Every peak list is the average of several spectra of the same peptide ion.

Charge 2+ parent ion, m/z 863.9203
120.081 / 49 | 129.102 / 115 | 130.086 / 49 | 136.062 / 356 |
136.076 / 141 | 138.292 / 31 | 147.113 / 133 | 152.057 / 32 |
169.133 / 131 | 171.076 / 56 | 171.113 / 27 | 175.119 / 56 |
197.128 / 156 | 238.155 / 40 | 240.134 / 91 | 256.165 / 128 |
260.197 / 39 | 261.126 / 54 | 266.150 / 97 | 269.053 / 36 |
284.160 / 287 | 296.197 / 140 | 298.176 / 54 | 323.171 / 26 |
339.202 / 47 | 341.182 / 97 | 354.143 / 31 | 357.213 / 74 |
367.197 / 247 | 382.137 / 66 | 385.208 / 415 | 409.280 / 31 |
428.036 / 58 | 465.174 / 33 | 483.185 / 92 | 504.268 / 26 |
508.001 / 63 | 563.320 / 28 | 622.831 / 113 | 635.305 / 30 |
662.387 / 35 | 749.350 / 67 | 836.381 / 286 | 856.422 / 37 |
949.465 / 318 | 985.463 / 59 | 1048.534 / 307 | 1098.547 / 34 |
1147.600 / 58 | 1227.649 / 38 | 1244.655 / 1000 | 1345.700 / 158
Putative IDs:
* S[+79.9663]TLTPVVISNMDEIK [about even, 55%]
* ST[+79.9663]LTPVVISNMDEIK [about even, 40%]
Localization is not certain.
Protein match: PTS system glucose-specific EIIA component (crr, P69783)
Matched peaks (top candidate): y1-H2O at 129.102; y1-NH3 at 130.086; y1 at 147.113; int. PV-CO at 169.133; b2-H3PO4 at 171.076; int. PV at 197.128; y2 at 260.197; b2 at 269.053; b3-H3PO4 at 284.160; int. PVV at 296.197; int. TPV at 298.176; a3 at 354.143; b3 at 382.137; b4-H3PO4 at 385.208; int. PVVI at 409.280; b4-H2O at 465.174; b4 at 483.185; y4 at 504.268; y11++ at 622.831; y5 at 635.305; y6 at 749.350; y7 at 836.381; y8 at 949.465; y9 at 1048.534; y10 at 1147.600; y11 at 1244.655; y12 at 1345.700

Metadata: The origin of the sample is Escherichia coli. Note that fragmentation was by HCD.